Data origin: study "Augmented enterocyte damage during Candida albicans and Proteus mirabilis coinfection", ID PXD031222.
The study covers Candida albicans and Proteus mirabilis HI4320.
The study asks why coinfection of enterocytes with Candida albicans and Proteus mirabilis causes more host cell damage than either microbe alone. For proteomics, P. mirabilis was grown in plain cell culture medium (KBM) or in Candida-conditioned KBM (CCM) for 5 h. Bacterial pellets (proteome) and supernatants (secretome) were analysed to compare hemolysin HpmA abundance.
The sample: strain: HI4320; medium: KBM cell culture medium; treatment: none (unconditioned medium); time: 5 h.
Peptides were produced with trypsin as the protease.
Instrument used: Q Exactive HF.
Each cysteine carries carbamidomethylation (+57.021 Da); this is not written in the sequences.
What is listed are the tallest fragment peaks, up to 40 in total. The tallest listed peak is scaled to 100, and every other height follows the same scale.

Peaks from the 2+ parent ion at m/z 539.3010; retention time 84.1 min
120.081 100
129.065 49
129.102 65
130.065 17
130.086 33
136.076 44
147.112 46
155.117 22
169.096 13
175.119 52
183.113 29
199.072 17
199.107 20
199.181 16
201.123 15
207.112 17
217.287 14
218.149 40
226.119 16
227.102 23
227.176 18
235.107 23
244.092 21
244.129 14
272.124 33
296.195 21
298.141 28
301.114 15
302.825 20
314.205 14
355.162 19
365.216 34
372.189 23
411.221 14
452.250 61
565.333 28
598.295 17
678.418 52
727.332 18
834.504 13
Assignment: GADGVLISFAK - 99%
Modifications: none
Formula: C49H80N12O15
Mass error: +0.8 ppm
Share of listed intensity explained: 63%
Protein match: guanosine-3',5'-bis(diphosphate) 3'-diphosphatase (spoT, B4EZA4)
Species: Proteus mirabilis
Measured neutral mass: 1076.587 Da
Labelled peaks:
120.081,imm(F)
129.102,y1-H2O
452.250,y4
678.418,y6
129.065,b2
147.112,y1
218.149,y2
365.216,y3
272.124,internal DGV
130.086,y1-NH3
565.333,y5
235.107,internal SF
296.195,internal LIS-H2O
244.092,b3
227.176,internal LI
207.112,internal SF-CO
199.181,internal LI-CO
201.123,y2-NH3
301.114,b4
314.205,internal LIS
834.504,y8